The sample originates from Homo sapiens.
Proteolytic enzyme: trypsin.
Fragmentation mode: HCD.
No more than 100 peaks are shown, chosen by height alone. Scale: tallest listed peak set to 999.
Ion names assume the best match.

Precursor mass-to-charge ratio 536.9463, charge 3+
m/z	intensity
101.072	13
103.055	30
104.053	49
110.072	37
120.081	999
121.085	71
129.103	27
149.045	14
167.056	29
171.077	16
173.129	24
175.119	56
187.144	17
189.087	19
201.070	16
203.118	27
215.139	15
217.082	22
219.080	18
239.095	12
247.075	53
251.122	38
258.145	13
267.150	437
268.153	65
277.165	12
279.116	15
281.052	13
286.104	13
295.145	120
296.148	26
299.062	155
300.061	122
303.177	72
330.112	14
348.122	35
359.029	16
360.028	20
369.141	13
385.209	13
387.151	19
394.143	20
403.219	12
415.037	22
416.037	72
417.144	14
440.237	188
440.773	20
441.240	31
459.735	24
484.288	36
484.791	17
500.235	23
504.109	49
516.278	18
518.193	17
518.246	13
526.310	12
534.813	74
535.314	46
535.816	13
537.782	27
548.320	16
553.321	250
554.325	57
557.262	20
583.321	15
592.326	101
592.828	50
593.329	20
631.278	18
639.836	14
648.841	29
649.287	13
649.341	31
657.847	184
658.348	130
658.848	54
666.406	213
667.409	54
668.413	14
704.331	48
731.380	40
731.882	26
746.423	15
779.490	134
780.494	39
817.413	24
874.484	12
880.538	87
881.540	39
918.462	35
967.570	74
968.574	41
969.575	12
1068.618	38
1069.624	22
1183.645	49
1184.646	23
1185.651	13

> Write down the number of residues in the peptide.
Length: 13 residues.

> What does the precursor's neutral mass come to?
1607.817 Da [(m/z − 1.00728) × 3].

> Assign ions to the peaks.
y1	175.119
y2	303.177
y3	440.237
y4	553.321
y4^2	277.165
y5	666.406
y6	779.490
y7	880.538
y7^2	440.773
y8	967.570
y8^2	484.288
y9	1068.618
y9^2	534.813
y10	1183.645
y10^2	592.326
y11^2	657.847
y12^2	731.380
b2	295.145
y4-H2O	535.314
y10-H2O^2	583.321
y11-H2O^2	648.841
a2	267.150
TS-H2O internal	171.077
TL-CO internal	187.144
TS internal	189.087
TL internal	215.139
DT internal	217.082
MD-CO internal	219.080
MD internal	247.075
FM-CO internal	251.122
FM internal	279.116
MDT-H2O internal	330.112
MDT internal	348.122
FMD internal	394.143
TSTL internal	403.219
imm Q	101.072
imm M	104.053
imm H	110.072
imm F	120.081
imm F+i	121.085
a2+i	268.153
b2+i	296.148
y3+i	441.240
y8^2+i	484.791
y4+i	554.325
y10^2+i	592.828
y10^2+2i	593.329
y11-H2O^2+i	649.341
y11^2+i	658.348
y11^2+2i	658.848
y5+i	667.409
y5+2i	668.413
y12^2+i	731.882
y6+i	780.494
y7+i	881.540
y8+i	968.574
y8+2i	969.575
y9+i	1069.624
y10+i	1184.646
y10+2i	1185.651

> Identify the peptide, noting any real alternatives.
FFMDTSTLIIHQR
Posterior probability: 0.99

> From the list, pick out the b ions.
b2.

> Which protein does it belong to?
Zinc finger protein 17 (ZNF17, P17021), residues 422 to 434.

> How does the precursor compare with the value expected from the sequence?
Using the theoretical m/z of 536.9449, one obtains an error of +2.5 ppm.

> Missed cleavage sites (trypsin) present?
Missed sites: 0.